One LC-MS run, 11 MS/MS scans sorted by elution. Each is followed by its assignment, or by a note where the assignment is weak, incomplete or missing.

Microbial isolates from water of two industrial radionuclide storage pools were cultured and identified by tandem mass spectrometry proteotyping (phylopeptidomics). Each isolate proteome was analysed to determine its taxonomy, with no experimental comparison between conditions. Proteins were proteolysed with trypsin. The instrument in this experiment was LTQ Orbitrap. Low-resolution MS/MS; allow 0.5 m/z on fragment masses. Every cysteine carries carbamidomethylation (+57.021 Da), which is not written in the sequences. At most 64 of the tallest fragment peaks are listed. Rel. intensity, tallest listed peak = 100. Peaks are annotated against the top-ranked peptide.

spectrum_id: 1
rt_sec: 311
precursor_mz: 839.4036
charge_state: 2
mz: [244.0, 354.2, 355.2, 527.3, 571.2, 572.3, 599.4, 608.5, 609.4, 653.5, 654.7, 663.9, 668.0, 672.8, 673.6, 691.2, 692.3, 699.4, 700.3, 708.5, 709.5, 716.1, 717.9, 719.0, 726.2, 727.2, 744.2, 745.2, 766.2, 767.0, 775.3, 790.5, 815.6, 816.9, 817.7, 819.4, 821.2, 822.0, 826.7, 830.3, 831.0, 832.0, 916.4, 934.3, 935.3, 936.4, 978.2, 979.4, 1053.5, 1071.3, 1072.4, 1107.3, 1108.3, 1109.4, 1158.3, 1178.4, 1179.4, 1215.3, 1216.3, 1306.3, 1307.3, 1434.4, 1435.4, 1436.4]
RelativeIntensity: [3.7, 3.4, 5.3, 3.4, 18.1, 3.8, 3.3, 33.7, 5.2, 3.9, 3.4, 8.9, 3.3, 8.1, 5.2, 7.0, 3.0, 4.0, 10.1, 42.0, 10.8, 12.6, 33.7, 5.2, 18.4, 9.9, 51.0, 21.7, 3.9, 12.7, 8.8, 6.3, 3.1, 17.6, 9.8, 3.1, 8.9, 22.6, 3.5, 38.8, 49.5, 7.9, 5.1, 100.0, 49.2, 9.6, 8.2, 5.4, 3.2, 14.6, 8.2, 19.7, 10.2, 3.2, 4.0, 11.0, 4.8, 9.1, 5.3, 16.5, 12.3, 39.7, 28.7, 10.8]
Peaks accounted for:
244.0  y2+
527.3  y9-H2O++
571.2  y5+
572.3  y5+ isotope
608.5  y11++
663.9  y12-H2O++
672.8  y12++
700.3  y6+
708.5  y13++
716.1  a7+
717.9  b13++
726.2  b7-H2O+
727.2  b7-H2O+ isotope
744.2  b7+
745.2  b7+ isotope
766.2  b14++
830.3  p-H2O++
916.4  y8-H2O+
934.3  y8+
935.3  y8+ isotope
978.2  b9+
979.4  b9+ isotope
1053.5  y9-H2O+
1071.3  y9+
1072.4  y9+ isotope
1107.3  b10+
1108.3  b10+ isotope
1158.3  y10+
1178.4  b11+
1179.4  b11+ isotope
1215.3  y11+
1216.3  y11+ isotope
1306.3  b12+
1307.3  b12+ isotope
1434.4  b13+
1435.4  b13+ isotope
Top candidate: VYAEGSHPHEAQQPK
Confidence: 99%
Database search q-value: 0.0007

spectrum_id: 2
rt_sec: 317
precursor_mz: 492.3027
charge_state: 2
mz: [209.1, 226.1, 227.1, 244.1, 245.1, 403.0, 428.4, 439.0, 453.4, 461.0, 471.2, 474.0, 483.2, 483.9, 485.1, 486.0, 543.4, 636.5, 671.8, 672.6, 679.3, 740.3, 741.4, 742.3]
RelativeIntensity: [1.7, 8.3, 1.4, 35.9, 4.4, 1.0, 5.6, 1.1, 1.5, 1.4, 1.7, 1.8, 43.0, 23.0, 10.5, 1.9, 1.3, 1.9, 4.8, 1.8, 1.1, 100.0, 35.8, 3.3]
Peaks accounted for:
226.1  y2-H2O+
244.1  y2+
483.2  p-H2O++
740.3  b6+
741.4  b6+ isotope
Top candidate: RQLKVDPK
Confidence: 60%

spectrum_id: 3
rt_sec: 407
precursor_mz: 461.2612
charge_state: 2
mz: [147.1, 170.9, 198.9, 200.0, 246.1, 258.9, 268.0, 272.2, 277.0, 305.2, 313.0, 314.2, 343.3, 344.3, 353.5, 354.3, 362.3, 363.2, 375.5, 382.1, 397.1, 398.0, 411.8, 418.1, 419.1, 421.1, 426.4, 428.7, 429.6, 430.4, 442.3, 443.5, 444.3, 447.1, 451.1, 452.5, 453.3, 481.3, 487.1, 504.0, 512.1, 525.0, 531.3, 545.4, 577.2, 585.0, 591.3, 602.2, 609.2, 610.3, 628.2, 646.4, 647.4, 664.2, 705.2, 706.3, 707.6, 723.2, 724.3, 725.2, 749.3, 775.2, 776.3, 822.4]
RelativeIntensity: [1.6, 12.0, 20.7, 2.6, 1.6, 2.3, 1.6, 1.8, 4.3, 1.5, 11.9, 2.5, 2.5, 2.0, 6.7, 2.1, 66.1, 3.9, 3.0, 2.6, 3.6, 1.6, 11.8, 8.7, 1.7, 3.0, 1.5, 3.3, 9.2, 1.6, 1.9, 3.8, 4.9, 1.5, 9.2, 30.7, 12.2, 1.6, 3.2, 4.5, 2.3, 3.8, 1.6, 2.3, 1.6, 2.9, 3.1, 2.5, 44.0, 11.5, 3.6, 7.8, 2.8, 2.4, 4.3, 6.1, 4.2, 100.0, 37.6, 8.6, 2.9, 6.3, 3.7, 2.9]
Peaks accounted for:
170.9  a2+
198.9  b2+
313.0  b3+
362.3  y6++
382.1  a4+
397.1  y3+
411.8  y7++
512.1  y4+
609.2  y5+
610.3  y5+ isotope
705.2  y6-H2O+
706.3  y6-NH3+
723.2  y6+
724.3  y6+ isotope
775.2  b7+
776.3  b7+ isotope
822.4  y7+
Top candidate: VVNPDLHK
Confidence: 99%
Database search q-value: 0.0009

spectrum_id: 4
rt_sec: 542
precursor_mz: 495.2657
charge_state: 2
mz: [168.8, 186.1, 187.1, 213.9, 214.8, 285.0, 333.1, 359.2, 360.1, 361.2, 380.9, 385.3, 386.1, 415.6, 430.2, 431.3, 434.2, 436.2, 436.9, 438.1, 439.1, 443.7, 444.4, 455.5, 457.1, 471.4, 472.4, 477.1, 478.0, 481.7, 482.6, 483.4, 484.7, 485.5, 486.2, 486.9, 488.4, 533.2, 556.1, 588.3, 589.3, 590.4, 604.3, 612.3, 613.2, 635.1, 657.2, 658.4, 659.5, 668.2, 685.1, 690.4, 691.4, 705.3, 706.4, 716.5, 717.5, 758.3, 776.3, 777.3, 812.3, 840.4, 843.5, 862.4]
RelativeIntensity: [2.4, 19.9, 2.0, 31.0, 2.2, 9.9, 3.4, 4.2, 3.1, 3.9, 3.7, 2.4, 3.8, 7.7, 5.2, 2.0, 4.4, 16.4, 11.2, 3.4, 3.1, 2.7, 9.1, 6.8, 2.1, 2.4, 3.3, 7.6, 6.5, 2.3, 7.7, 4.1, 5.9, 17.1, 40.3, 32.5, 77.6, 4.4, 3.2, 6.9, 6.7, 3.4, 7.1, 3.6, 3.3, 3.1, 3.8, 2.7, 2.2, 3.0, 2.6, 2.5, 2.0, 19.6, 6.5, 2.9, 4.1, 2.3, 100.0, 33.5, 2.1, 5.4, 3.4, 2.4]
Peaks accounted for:
186.1  a2+
213.9  b2+
285.0  b3+
333.1  y3+
386.1  b4+
434.2  y4+
457.1  b5+
486.2  p-H2O++
533.2  y5+
556.1  b6+
657.2  b7+
705.3  y7+
706.4  y7+ isotope
758.3  y8-H2O+
776.3  y8+
777.3  y8+ isotope
Top candidate: NVATAVTGEK
Confidence: 99%
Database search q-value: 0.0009

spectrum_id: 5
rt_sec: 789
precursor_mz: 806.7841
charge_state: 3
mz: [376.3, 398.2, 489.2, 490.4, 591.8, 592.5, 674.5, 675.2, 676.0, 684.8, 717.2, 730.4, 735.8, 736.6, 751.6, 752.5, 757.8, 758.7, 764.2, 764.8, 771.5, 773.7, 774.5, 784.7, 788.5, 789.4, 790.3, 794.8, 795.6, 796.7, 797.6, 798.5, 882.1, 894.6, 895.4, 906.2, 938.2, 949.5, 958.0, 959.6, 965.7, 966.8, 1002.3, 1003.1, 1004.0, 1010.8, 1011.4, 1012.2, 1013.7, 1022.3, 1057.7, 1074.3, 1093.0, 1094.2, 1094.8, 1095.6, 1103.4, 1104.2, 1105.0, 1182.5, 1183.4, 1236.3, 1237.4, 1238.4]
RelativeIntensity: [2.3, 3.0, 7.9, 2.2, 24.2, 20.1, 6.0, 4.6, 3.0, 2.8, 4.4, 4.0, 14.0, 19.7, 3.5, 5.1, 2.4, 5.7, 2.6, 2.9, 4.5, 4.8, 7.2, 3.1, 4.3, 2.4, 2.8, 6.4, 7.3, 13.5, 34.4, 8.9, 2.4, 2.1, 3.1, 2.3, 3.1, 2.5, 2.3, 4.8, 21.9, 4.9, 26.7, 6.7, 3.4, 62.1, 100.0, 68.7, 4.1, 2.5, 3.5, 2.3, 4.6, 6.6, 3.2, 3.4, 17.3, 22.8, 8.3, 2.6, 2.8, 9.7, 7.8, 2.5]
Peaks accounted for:
376.3  y4+
398.2  b4+
489.2  y5+
490.4  y5+ isotope
591.8  y11++
735.8  y14++
751.6  b14++
949.5  b9+
965.7  b18++
1002.3  y19-H2O++
1011.4  y19++
1057.7  b20++
1103.4  y21++
1182.5  y11+
Top candidate: VLGKPIELVTADHQNKADIAASK
Confidence: 99%
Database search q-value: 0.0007

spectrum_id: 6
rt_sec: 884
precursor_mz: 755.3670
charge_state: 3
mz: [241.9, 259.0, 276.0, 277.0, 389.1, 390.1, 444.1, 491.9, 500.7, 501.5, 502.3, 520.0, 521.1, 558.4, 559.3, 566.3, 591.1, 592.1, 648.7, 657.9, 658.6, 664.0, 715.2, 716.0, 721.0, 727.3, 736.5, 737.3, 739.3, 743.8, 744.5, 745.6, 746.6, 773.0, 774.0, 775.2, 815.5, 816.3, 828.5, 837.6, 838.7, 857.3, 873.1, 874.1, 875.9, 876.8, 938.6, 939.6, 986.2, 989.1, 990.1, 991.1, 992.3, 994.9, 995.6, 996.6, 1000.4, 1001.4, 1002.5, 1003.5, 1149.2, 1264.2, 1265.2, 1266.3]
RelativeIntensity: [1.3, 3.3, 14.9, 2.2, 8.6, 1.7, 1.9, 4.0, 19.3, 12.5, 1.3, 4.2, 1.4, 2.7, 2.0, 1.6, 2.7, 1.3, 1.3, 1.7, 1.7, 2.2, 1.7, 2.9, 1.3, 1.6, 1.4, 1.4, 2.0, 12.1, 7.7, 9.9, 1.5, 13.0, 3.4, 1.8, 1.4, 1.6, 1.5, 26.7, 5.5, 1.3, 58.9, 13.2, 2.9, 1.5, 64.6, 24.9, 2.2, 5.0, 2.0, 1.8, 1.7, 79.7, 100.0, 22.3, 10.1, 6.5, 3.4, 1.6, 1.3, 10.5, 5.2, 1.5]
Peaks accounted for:
276.0  b2+
389.1  b3+
390.1  b3+ isotope
500.7  y10++
520.0  b4+
521.1  b4+ isotope
591.1  b5+
592.1  b5+ isotope
745.6  b13++
773.0  y15++
837.6  y16++
873.1  y17++
938.6  y18++
994.9  y19++
995.6  b19++
1000.4  y10+
1001.4  y10+ isotope
Top candidate: FQLMAEDDQADPKTGTAVAQK
Confidence: 99%
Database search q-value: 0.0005

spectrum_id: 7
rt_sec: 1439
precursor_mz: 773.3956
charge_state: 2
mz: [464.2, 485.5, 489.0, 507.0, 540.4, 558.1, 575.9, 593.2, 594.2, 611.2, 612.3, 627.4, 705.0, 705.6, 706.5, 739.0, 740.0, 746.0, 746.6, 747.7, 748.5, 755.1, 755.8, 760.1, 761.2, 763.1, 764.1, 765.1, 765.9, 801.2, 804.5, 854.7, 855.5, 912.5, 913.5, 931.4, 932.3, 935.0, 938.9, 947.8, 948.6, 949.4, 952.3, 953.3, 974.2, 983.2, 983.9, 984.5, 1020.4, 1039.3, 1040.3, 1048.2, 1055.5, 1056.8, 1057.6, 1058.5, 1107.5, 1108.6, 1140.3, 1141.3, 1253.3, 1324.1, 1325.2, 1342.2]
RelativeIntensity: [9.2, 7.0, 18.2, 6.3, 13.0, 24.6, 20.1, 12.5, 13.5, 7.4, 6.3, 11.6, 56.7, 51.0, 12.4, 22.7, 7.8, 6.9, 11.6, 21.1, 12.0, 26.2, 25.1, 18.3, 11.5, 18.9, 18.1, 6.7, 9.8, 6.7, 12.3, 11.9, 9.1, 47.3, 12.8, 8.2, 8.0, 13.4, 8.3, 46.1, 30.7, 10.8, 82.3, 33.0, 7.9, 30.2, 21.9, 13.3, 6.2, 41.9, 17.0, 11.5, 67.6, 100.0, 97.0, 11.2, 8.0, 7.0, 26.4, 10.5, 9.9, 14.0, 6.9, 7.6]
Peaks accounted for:
464.2  y4+
489.0  b4-H2O+
507.0  b4+
593.2  y5+
594.2  b5+
627.4  y11++
952.3  y8+
1039.3  y9+
1040.3  y9+ isotope
1140.3  y10+
1141.3  y10+ isotope
1253.3  y11+
Top candidate: EYLTSPYVEFIGK
Confidence: 99%
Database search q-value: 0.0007

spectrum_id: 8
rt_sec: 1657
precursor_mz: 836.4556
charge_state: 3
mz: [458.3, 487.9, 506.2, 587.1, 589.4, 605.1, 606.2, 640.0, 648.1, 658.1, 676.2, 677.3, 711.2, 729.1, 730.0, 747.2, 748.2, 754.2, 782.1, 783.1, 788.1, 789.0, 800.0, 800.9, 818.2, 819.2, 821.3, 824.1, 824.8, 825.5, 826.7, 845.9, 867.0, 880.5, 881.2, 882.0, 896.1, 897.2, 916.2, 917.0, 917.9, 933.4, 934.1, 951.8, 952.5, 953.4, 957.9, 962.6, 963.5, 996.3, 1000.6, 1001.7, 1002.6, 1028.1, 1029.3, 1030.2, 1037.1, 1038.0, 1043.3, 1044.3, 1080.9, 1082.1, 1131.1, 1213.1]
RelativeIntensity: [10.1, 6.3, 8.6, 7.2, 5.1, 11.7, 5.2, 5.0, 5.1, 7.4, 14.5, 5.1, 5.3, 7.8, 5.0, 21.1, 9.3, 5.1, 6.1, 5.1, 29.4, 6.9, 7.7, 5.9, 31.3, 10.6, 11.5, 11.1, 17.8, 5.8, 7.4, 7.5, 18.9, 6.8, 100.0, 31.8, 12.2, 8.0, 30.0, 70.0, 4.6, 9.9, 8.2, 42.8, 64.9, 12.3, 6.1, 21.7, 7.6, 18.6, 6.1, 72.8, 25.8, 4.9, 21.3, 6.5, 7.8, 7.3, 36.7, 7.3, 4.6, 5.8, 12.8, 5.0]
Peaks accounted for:
506.2  b5+
587.1  b6-H2O+
605.1  b6+
676.2  b7+
677.3  b7+ isotope
747.2  b8+
748.2  b8+ isotope
788.1  y14++
818.2  b9+ or y7+
881.2  y16++
916.2  y17++
933.4  b10+
951.8  y18++ or b19++
1001.7  y19++
1037.1  y20++
1043.3  b21-H2O++
1131.1  y22++
Top candidate: FVSTAVAAADPVIQFTAVLDSTRK
Confidence: 90%
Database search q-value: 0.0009

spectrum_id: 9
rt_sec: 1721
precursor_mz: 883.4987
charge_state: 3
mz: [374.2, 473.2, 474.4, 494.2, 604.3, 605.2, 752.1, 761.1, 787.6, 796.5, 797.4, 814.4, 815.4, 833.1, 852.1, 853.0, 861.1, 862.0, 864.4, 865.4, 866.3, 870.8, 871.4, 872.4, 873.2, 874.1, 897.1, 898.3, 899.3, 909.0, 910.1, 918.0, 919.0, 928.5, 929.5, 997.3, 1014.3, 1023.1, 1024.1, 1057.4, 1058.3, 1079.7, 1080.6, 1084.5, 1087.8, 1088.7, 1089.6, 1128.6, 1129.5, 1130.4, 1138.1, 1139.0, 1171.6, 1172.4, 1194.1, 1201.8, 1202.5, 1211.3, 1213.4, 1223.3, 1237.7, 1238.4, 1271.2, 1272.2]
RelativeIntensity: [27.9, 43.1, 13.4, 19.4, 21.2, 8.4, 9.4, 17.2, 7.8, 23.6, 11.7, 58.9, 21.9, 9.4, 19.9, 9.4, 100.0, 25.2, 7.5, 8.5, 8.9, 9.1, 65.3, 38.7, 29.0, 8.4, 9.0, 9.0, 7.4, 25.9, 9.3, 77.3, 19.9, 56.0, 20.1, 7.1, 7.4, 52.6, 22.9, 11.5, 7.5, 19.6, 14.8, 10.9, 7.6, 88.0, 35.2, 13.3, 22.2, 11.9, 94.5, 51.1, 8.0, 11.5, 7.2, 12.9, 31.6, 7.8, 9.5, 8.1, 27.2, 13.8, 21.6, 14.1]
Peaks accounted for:
374.2  y3+
473.2  y4+
474.4  y4+ isotope
604.3  y5+
605.2  y5+ isotope
752.1  b15-H2O++
761.1  b15++
787.6  b16-H2O++
796.5  b16++ or y7-H2O+
814.4  y7+
815.4  y7+ isotope
852.1  b17-H2O++
861.1  b17++
871.4  y8+
872.4  y8+ isotope
909.0  b19-H2O++
918.0  b19++
928.5  y9+
929.5  y9+ isotope
1014.3  b21-H2O++
1023.1  b21++
1057.4  y10+
1058.3  y10+ isotope
1079.7  b22-H2O++
1088.7  b22++
1128.6  y11+
1138.1  b23++
1202.5  b24++
1237.7  b25++
Top candidate: IKATNPDAIVLSALIAEGGPIMVQAR
Confidence: 90%
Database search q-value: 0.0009

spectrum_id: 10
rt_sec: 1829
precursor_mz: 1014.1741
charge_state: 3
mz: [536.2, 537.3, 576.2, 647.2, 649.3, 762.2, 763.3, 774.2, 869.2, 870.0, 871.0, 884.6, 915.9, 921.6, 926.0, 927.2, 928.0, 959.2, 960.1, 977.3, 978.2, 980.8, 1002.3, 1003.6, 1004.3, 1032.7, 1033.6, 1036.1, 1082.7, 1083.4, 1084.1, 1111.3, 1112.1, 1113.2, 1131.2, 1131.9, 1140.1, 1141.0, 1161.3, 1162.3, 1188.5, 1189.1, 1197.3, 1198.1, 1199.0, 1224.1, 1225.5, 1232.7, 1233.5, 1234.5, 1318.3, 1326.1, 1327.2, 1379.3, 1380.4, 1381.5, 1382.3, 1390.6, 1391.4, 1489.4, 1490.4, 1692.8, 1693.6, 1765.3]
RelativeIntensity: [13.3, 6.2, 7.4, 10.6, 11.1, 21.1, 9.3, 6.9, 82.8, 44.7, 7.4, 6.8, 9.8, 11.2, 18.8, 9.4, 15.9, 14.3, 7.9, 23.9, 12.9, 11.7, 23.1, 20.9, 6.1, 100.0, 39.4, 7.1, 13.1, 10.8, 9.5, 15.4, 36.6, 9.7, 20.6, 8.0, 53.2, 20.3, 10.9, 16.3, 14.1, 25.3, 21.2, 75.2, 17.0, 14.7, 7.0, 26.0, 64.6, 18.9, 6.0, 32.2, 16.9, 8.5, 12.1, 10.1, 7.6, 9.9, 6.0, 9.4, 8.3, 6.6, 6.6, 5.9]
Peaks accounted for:
576.2  b4+
647.2  b5+
762.2  b6+
763.3  b6+ isotope
884.6  y26+++
977.3  b9+
978.2  b9+ isotope
1032.7  y20++
1083.4  y21++
1112.1  y22++
1131.2  y23-H2O++
1140.1  y23++
1188.5  b11+
1224.1  y25-H2O++
1233.5  y25++
1318.3  b25-H2O++
1326.1  y26++
1390.6  y27++
Top candidate: IFEWADGGTPNMILDDGGDATLLLHLGAK
Confidence: 90%
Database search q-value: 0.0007

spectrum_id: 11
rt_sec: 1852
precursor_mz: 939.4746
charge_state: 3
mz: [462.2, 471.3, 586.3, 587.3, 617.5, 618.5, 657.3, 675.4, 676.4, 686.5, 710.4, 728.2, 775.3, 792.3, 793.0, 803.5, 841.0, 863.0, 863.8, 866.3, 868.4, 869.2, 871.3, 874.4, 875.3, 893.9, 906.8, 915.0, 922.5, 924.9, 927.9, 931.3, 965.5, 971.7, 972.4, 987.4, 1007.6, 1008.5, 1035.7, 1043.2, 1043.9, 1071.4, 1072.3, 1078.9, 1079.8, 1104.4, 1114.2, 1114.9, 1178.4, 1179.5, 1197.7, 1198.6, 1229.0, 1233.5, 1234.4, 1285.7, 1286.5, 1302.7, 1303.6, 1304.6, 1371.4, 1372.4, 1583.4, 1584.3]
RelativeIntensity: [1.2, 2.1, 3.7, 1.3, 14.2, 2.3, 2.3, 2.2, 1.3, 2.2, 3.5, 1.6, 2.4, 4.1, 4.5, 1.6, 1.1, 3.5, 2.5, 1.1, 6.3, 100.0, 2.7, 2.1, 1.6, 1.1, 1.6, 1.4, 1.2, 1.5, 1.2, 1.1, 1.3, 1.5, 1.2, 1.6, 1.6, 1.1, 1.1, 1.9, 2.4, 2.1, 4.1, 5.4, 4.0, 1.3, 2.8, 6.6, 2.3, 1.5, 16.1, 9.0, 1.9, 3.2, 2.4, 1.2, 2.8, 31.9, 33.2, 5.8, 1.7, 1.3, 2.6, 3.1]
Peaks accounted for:
617.5  y12++
657.3  y7-H2O+
675.4  y7+
710.4  y14++
792.3  b14++
869.2  y24+++
874.4  y9+
1197.7  y22++
1233.5  y12+
1234.4  y12+ isotope
1302.7  y24++
Top candidate: VLPLPEVFFHFAGEPFDAQGGVTDAR
Confidence: 99%
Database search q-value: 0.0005